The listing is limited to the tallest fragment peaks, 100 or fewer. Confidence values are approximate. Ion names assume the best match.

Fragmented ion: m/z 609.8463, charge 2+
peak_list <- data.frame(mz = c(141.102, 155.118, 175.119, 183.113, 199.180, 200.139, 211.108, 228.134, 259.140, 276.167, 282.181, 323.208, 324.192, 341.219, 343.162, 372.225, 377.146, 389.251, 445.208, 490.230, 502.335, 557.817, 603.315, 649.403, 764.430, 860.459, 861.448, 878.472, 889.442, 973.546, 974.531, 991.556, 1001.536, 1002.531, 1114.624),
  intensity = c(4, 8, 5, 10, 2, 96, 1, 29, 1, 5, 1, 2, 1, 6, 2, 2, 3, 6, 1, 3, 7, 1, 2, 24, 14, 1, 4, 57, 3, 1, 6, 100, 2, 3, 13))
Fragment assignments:
175.119 → y1+ +R
276.167 → y2+ +T
389.251 → y3+ +I
502.335 → y4+ +L
649.403 → y5+ +F
764.430 → y6+ +D
878.472 → y7+ +N
991.556 → y8+ +L
228.134 → b2+ +NI
341.219 → b3+ +L
259.140 → y2-NH3+
372.225 → y3-NH3+
860.459 → y7-H2O+
861.448 → y7-NH3+
973.546 → y8-H2O+
974.531 → y8-NH3+
211.108 → b2-NH3+
323.208 → b3-H2O+
324.192 → b3-NH3+
200.139 → a2+
343.162 → internal-LND
377.146 → internal-NDF
490.230 → internal-LNDF
Best match: NILNDFLITR
Posterior probability: 99%
Could also be: -
Elemental formula: C55H91N15O16; Precursor mass error: +1.0 ppm; Backbone bonds with an ion: 8 of 9; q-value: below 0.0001; Precursor neutral mass: 1217.678 Da

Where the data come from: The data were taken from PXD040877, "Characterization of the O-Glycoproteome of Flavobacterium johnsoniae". Sampled organism(s): Flavobacterium johnsoniae UW101. The sample: strain: UW101; extract: SDS-PAGE gel bands, trypsin digest. Protein digestion was performed with trypsin. Instrument | Orbitrap Fusion Lumos.